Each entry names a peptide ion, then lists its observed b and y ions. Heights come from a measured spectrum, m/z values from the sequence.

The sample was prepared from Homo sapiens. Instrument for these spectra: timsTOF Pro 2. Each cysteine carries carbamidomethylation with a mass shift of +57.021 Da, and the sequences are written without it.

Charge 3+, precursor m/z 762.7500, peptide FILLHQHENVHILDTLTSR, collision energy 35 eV
374.244 390 b3
566.799 999 b9 2+
577.330 241 y5
684.862 538 b11 2+
692.357 381 y6
767.902 419 y13 2+
805.441 444 y7
900.461 390 y15 2+
1013.545 76 y17 2+
1132.590 250 b9

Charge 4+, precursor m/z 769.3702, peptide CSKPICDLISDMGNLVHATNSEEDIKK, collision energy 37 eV
275.208 541 y2
376.165 624 b3
431.183 668 b7 2+
487.725 745 b8 2+
586.302 999 b5
742.391 541 y13 2+
746.332 552 b6
761.404 552 y6
799.413 546 y14 2+
827.923 110 y15 2+
848.436 50 y7
861.359 668 b7
950.957 260 y17 2+
974.443 552 b8
994.473 916 y18 2+
1051.015 579 y19 2+
1063.527 221 y9
1087.527 342 b9
1271.623 99 y11

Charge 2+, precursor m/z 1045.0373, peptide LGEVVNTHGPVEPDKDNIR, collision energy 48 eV
399.224 999 b4
498.292 614 b5
517.273 727 y4
612.335 833 b6
645.368 596 y5
850.442 447 b8
857.448 377 y7
986.490 543 y8
1182.611 333 y10
1239.633 263 y11
1572.802 342 b15
1687.829 245 b16

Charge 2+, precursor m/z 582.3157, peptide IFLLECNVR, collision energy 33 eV
261.160 300 b2
374.244 136 b3
388.230 161 y3
548.261 288 y4
677.304 999 y5
776.401 152 b6
790.388 734 y6
903.472 632 y7
1050.540 370 y8

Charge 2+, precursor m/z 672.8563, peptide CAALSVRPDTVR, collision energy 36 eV
303.112 898 b3
375.235 770 y3
587.315 999 y5
929.516 174 y8
970.477 889 b9
1071.525 641 b10
1170.594 348 b11

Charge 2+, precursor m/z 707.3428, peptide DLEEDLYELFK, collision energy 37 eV
358.161 999 b3
407.265 718 y3
536.308 704 y4
699.371 583 y5
715.314 483 b6
1056.525 261 y8
1185.567 188 y9

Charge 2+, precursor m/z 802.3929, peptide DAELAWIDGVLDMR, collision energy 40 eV
306.159 412 y2
316.114 402 b3
421.186 241 y3
429.198 607 b4
500.235 610 b5
534.270 352 y4
633.339 271 y5
686.314 439 b6
690.360 386 y6
799.398 389 b7
805.387 888 y7
918.471 999 y8
1104.551 573 y9
1175.588 379 y10
1288.672 158 y11

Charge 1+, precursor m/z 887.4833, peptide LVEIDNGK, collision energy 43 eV
318.177 999 y3
342.202 344 b3
433.204 743 y4
455.286 192 b4
546.288 639 y5
675.331 344 y6
774.399 687 y7

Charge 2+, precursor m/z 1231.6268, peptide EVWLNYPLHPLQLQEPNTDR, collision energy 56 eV
602.289 625 y5
642.325 755 b5
805.388 999 b6
1152.584 633 b9
1310.670 402 y11

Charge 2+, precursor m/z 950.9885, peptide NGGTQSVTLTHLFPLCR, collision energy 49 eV
330.141 223 b4
458.199 628 b5
545.231 360 b6
545.286 999 y4
692.355 497 y5
805.439 571 y6
942.498 577 y7
959.479 183 b10
1043.546 411 y8
1156.630 548 y9
1209.622 554 b12
1257.677 622 y10
1356.691 371 b13
1571.836 103 y13

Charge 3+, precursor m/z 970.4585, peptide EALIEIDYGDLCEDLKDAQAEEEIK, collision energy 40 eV
314.171 699 b3
427.255 999 b4
556.298 840 b5
669.382 758 b6
947.472 411 b8
981.952 505 y17 2+
1063.483 958 y18 2+
1120.997 435 y19 2+
1160.579 517 y10
1177.539 370 y20 2+
1242.060 764 y21 2+
1298.602 676 y22 2+

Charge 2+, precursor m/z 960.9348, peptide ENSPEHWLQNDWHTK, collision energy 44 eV
385.219 287 y3
571.299 999 y4
800.369 260 y6
880.358 766 b7
1041.511 821 y8
1227.591 315 y9
1590.745 410 y12

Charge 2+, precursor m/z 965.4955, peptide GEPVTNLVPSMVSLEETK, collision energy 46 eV
377.203 636 y3
383.193 482 b4
506.246 452 y4
619.330 457 y5
706.362 350 y6
711.367 521 b7
805.430 179 y7
810.436 999 b8
936.471 452 y8
1120.555 341 y10
1219.624 337 y11

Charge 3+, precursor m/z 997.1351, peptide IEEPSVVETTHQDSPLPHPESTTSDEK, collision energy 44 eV
579.262 806 y5
614.278 678 y11 2+
655.330 392 b6
675.830 771 b12 2+
993.437 999 y9
1130.496 671 y10
1552.713 435 b14
1649.765 293 b15